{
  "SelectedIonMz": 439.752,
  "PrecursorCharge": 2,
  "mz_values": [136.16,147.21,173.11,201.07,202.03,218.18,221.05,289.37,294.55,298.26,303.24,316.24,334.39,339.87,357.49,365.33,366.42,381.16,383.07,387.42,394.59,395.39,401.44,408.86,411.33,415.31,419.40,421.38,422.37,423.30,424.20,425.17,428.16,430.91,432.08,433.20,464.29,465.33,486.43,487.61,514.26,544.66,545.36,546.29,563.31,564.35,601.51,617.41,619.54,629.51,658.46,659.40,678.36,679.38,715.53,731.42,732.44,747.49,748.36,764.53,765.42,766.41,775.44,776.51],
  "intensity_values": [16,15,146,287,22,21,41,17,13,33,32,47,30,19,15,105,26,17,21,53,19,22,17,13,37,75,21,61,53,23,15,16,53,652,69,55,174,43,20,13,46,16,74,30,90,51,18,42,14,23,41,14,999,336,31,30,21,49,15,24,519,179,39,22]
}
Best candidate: ISDVVFAK
P(correct): 99%
Mods: none
Explained intensity: 74%
Bond coverage: 6 of 7
Residues the ladder does not order: A7-K8
Fragment annotation: a2 at 173.11 | b2 at 201.07 | y2 at 218.18 | b3-H2O at 298.26 | b3 at 316.24 | y3 at 365.33 | y3 iso1 at 366.42 | b4 at 415.31 | prec-H2O²⁺ at 430.91 | y4 at 464.29 | y4 iso1 at 465.33 | b5 at 514.26 | y5 at 563.31 | y6 at 678.36 | y6 iso1 at 679.38 | y7-H2O at 747.49 | y7 at 765.42 | y7 iso1 at 766.41

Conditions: The study covers Bathymodiolus thermophilus and Bathymodiolus azoricus. The digestion used trypsin. The fragment scans are low resolution (about ±0.5 m/z).